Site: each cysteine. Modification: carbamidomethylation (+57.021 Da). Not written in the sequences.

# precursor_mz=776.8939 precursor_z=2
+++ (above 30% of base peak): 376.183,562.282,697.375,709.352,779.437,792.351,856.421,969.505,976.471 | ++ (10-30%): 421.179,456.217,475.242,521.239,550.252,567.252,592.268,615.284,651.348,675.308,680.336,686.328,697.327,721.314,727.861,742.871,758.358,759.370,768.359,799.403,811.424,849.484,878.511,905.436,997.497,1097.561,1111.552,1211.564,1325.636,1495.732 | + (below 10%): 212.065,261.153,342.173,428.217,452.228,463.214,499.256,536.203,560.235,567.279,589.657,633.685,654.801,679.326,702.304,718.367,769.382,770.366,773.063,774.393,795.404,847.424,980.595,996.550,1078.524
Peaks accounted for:
261.153	y2 +NK
376.183	y3 +D
475.242	y4 +V
562.282	y5 +S
709.352	y6 +F
856.421	y7 +F
969.505	y8 +L
1097.561	y9 +Q
1325.636	y11 +NN
342.173	b3 +VQN
456.217	b4 +N
697.375	b6 +QL
1078.524	b9 +FFS
567.252	b5-NH3
680.336	b6-NH3
Best hit: VQNNQLFFSVDNK, very high, 99%
Modifications: none | Monoisotopic mass: 1551.7682 Da | Backbone bonds with an ion: 10 of 12 | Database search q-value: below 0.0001

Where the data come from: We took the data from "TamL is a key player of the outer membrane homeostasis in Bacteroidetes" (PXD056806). The sample was prepared from Flavobacterium johnsoniae. Sample conditions: medium: CYE medium. Protein cleavage by trypsin. The instrument was timsTOF Pro.